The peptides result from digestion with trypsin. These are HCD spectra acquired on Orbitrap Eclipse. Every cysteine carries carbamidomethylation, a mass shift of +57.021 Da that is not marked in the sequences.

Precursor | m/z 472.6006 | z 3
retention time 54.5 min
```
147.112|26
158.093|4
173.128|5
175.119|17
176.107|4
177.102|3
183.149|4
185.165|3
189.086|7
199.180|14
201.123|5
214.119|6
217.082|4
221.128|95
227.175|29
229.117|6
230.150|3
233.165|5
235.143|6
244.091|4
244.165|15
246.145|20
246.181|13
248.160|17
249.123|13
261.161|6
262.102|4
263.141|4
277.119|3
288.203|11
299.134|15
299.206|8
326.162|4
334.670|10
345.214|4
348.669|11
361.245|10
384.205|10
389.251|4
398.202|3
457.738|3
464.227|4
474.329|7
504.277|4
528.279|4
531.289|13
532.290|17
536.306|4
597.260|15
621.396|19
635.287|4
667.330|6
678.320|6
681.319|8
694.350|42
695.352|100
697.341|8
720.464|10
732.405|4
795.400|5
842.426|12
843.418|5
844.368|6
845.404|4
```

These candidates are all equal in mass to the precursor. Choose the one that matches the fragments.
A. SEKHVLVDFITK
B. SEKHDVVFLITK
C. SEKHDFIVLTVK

B (SEKHDVVFLITK).

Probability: 99%
Explained peaks:
  147.112 y1
  621.396 y5
  248.160 y2
  597.260 b5
  299.134 b5(2+)
  348.669 b6(2+)
  720.464 y6
  361.245 y3
  474.329 y4
  189.086 a2
  678.320 b6-H2O
  795.400 b7
  528.279 b9(2+)
  464.227 b4-H2O
  217.082 b2
  230.150 y2-H2O
  398.202 b7(2+)